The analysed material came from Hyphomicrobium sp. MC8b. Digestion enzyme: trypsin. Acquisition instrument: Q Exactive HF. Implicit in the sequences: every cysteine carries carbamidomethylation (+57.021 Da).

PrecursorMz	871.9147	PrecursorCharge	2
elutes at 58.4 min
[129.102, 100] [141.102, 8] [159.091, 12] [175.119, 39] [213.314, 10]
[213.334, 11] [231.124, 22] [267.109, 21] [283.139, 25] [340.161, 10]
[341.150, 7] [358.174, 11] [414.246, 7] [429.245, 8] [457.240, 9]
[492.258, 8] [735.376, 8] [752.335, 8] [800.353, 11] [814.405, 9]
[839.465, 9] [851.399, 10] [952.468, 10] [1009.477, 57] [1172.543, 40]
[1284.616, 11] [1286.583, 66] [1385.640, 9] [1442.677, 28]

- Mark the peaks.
  y1 +R	175.119
y4 +VMS	492.258
y6 +ME	752.335
y9 +GTV	1009.477
y10 +Y	1172.543
y11 +N	1286.583
y12 +V	1385.640
y13 +G	1442.677
b4	358.174
b5 +V	457.240
b3-H2O	283.139
b4-H2O	340.161
a5	429.245

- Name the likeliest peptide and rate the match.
  GDKGVNYGTVMEVMSR (firm)

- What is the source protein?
  Cell division and transport-associated protein TolR (SAMN04488557_0862, A0A1I7MZI6, Hyphomicrobium facile), residues 114 to 129.